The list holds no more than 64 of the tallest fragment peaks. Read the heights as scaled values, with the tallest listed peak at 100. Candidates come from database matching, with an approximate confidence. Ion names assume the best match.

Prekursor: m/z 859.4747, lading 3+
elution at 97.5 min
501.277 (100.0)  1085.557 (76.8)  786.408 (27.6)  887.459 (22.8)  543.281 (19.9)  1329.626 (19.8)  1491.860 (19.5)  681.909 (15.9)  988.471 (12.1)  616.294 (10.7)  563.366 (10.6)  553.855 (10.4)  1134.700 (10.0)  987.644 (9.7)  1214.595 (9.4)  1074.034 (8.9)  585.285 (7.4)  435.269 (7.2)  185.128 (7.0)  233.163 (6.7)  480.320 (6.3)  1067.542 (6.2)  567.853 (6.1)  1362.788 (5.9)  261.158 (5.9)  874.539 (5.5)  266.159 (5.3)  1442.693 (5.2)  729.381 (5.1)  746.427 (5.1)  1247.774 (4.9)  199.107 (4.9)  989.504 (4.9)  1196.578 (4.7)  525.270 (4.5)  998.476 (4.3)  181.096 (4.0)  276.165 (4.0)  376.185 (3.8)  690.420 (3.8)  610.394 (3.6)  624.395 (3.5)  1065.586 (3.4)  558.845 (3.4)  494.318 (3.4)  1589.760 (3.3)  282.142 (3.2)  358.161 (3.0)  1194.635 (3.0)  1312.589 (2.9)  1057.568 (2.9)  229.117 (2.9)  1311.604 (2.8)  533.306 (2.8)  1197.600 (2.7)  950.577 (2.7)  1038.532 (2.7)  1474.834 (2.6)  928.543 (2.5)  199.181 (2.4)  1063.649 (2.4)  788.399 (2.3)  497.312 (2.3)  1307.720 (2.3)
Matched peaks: y2 +TR at 276.165 | y4 +PQ at 501.277 | y5 +D at 616.294 | y6 +L at 729.381 | y7 +G at 786.408 | y8 +T at 887.459 | y10 +PT at 1085.557 | y10++ at 543.281 | y11 +E at 1214.595 | y12 +D at 1329.626 | y13 +L at 1442.693 | y14 +F at 1589.760 | b2 +AI at 185.128 | b4 +IH at 435.269 | b5 +K at 563.366 | b8 +PTI at 874.539 | b9 +L at 987.644 | b9++ at 494.318 | b10 +F at 1134.700 | b10++ at 567.853 | b11 +L at 1247.774 | b11++ at 624.395 | b12 +D at 1362.788 | b12++ at 681.909 | b13 +E at 1491.860 | b13++ at 746.427 | y10-H2O at 1067.542 | y11-H2O at 1196.578 | y12-H2O at 1311.604 | y12-NH3 at 1312.589 | b10-H2O++ at 558.845 | b13-NH3 at 1474.834 | int PT-H2O at 181.096 | int PT at 199.107 | int LD at 229.117 | int LF-CO at 233.163 | int LF at 261.158 | int HK at 266.159 | int LDE at 358.161 | int FLD at 376.185 | int PTTGLD at 585.285
Interpretation: AIIHKPTILFLDEPTTGLDPQTR (0.99)
Calculated mass: 2575.4010 Da | Precursor error: +0.5 ppm | Cleavages seen: 15 of 22 | Precursor neutral mass: 2575.402 Da

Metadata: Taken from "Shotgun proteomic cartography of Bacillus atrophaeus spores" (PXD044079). The sample under study is from Bacillus atrophaeus ATCC 9372. Sample conditions: strain: ATCC 9372; material: spores; extract: SDS-PAGE single band, trypsin digest. Cleavage enzyme: trypsin. Run on Q Exactive HF.